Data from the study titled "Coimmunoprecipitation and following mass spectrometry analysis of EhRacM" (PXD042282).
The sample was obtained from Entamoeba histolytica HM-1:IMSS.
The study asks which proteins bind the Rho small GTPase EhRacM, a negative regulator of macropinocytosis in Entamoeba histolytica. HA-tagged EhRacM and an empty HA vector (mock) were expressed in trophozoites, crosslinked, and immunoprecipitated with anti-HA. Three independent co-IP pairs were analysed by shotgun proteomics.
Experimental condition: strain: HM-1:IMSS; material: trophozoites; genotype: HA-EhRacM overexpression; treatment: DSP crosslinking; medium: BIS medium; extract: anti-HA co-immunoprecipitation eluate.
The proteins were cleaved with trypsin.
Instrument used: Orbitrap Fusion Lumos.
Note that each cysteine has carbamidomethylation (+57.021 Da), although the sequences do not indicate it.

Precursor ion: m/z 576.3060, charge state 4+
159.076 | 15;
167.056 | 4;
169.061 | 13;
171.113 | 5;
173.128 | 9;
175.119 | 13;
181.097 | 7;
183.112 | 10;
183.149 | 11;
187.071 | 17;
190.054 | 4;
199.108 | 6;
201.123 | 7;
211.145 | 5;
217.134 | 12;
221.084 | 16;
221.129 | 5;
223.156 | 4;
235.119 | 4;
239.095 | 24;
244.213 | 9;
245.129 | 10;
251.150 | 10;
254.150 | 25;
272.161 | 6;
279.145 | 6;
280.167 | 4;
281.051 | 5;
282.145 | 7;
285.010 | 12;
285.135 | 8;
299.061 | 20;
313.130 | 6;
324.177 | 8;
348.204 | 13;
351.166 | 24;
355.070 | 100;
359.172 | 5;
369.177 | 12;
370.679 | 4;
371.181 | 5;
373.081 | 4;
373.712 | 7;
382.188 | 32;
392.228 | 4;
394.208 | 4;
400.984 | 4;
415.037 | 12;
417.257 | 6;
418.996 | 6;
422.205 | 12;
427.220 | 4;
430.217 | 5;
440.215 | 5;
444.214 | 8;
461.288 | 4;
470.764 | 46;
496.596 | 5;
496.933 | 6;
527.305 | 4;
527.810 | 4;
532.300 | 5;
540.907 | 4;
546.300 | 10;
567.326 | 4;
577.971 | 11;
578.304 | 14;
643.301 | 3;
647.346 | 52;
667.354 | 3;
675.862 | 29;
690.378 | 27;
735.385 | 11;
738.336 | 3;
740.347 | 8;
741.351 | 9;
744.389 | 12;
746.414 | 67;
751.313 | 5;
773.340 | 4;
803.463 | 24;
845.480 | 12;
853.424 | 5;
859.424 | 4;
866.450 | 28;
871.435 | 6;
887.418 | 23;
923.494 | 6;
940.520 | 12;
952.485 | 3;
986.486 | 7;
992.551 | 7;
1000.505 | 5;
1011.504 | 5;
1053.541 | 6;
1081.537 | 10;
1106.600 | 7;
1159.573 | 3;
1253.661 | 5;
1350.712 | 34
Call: EGISAIPFHPFNFVVTENKR 99%
Modifications: none; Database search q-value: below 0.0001; Species: Entamoeba histolytica
Matched peaks: 159.076 is a2, 169.061 is b2-H2O, 175.119 is y1, 187.071 is b2, 272.161 is a3, 282.145 is b3-H2O, 324.177 is y5++, 359.172 is int. PFN, 369.177 is b4-H2O, 373.712 is y6++, 382.188 is int. PFH, 417.257 is y3, 440.215 is b5-H2O, 496.596 is y12+++, 496.933 is y12+++ iso1, 546.300 is y4, 577.971 is y14+++, 578.304 is y14+++ iso1, 647.346 is y5, 667.354 is y11-NH3++, 675.862 is y11++, 735.385 is y12-H2O++, 740.347 is int. PFHPFN, 744.389 is y12++, 746.414 is y6, 845.480 is y7, 866.450 is y14++, 952.485 is b9, 992.551 is y8, 1000.505 is b18++, 1106.600 is y9, 1253.661 is y10, 1350.712 is y11